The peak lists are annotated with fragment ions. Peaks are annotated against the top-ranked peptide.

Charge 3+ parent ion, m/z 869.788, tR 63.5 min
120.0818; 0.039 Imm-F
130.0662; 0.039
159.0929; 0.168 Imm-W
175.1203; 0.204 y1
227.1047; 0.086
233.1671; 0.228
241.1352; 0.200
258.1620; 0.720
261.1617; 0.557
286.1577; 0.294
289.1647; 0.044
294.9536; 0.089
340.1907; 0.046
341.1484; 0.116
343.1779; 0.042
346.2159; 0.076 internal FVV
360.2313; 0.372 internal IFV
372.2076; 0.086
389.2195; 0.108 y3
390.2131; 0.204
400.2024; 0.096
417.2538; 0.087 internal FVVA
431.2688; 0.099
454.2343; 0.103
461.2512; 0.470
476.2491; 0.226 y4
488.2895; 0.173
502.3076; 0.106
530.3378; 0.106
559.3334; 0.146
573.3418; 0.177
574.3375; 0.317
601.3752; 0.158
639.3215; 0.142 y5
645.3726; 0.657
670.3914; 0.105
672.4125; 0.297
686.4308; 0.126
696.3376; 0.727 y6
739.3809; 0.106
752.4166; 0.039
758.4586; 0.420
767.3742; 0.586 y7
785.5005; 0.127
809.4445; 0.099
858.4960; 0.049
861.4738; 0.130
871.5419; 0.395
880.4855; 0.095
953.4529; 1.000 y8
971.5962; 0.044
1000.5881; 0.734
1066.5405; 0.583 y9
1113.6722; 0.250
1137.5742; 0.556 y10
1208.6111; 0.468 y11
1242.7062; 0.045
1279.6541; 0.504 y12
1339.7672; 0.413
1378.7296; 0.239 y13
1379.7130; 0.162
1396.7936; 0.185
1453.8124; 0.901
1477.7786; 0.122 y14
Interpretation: [Acetyl]-ETPTDKRIFVVAAALWAGYSVDR
Estimated confidence: fairly confident, 90%
Calculated mass: 2606.3493 Da | From protein: Multifunctional protein CAD (CAD, P27708) | Position in protein: 803-825 | Observed mass: 2606.342 Da | Stretches of unproven order: E1-F9, V21-D22

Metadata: Species sampled: Homo sapiens. For these spectra the fragmentation method was HCD.